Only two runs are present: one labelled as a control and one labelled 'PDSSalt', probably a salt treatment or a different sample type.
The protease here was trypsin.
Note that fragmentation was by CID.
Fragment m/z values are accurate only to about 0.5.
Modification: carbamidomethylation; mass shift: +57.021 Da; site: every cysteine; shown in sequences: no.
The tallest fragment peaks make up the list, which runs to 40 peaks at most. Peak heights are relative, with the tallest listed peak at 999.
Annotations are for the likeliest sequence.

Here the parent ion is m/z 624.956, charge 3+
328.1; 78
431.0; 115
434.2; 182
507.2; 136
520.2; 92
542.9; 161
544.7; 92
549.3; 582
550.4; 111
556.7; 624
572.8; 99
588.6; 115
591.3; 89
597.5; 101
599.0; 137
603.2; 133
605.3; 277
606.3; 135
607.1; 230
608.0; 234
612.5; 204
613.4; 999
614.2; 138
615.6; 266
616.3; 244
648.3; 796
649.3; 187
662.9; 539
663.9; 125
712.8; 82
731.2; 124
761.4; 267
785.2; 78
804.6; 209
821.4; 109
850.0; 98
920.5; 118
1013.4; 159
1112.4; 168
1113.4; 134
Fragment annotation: 434.2 -> y3 +CVR | 549.3 -> y4 +D | 648.3 -> y5 +V | 761.4 -> y6 +L | 431.0 -> y7(2+) +V | 544.7 -> y9(2+) +VE | 785.2 -> b6 | 1013.4 -> b8 +VE | 507.2 -> b8(2+) | 1112.4 -> b9 +V | 556.7 -> b9(2+) | 613.4 -> b10(2+) +L | 662.9 -> b11(2+) +V | 850.0 -> b14(2+) +DCV | 550.4 -> y4 iso1 | 649.3 -> y5 iso1 | 1113.4 -> b9 iso1
Candidate peptides:
#1 TYM(+15.99)PEM(+15.99)VEVLVDCVR 99%
Mods: oxidation on M3 and oxidation on M6 | Calculated mass: 1871.8467 Da | Share of listed intensity explained: 60% | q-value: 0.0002